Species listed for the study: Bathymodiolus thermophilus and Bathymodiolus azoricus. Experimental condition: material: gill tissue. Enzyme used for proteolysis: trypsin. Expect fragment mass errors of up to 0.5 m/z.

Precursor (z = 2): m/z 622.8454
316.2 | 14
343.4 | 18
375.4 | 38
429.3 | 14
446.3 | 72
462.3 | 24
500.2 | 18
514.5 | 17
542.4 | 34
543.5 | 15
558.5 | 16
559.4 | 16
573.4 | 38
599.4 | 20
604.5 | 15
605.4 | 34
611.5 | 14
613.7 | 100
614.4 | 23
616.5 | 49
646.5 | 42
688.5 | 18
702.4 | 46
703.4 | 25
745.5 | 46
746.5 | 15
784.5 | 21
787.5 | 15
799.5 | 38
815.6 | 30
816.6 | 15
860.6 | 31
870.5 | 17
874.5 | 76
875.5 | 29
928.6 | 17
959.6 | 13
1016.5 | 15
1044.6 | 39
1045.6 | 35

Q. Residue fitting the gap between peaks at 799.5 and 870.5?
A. The distance between the peaks is 71.0, which fits the residue mass of alanine (A), 71.0.

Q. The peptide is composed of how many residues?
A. It contains 12 residues.

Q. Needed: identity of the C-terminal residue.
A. It is arginine (R).

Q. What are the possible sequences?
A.
  VTGLEEGIASIR [almost certain]

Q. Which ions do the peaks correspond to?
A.
- 375.4: y3
- 446.3: y4
- 559.4: y5
- 616.5: y6
- 745.5: y7
- 874.5: y8
- 1044.6: y10
- 573.4: y11++
- 500.2: b5
- 799.5: b8
- 870.5: b9
- 429.3: y4-NH3
- 542.4: y5-NH3
- 599.4: y6-NH3
- 613.7: precursor-H2O++
- 543.5: y5-NH3 M+1
- 746.5: y7 M+1
- 875.5: y8 M+1

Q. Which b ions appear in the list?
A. b5, b8 and b9.

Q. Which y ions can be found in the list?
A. y3, y4, y5, y6, y7, y8, y10 and y11.